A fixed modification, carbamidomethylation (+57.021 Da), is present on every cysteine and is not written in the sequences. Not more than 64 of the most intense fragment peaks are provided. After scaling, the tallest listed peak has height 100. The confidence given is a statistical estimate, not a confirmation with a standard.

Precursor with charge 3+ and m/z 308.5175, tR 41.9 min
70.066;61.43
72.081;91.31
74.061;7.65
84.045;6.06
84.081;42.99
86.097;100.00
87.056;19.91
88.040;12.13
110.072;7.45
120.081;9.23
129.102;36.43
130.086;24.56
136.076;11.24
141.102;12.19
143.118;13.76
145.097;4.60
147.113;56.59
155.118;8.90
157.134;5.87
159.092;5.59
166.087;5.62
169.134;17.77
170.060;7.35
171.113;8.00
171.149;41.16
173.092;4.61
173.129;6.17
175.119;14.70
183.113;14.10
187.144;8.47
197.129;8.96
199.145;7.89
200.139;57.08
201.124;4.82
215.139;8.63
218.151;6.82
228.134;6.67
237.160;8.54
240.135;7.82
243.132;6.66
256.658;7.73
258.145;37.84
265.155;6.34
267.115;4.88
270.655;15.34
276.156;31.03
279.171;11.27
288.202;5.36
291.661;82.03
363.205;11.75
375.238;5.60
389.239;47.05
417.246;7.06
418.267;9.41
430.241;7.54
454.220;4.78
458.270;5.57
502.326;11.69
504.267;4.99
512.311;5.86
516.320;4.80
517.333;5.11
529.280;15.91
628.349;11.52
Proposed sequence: VVEALHQK
Confidence: 30%
Measured neutral mass: 922.531 Da
Peaks accounted for:
72.081 imm(V)
74.061 y1 2+
84.045 imm(E-H2O)
84.081 imm(K-NH3)
86.097 imm(L/I)
110.072 imm(H)
129.102 y1-H2O
130.086 y1-NH3
147.113 y1
171.149 a2
199.145 b2
258.145 y2-NH3
363.205 y6 2+
512.311 b5

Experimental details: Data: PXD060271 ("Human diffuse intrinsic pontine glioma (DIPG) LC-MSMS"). Sample organism: Homo sapiens. The study examines how H3.3K27M oncohistones drive CREB5/ID1 expression to sustain stem-like states in diffuse intrinsic pontine glioma (DIPG) cells, and how CREB5 works with the chromatin remodeler BRG1. This dataset is an anti-Flag immunoprecipitation mass spectrometry experiment in DIPG cells, comparing a Flag-tagged bait with an empty vector control. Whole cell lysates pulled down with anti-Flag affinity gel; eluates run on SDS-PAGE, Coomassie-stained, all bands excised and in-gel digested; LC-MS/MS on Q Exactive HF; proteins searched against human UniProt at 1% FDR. The digest was prepared with trypsin. MS instrument: Q Exactive HF | fragmentation: HCD.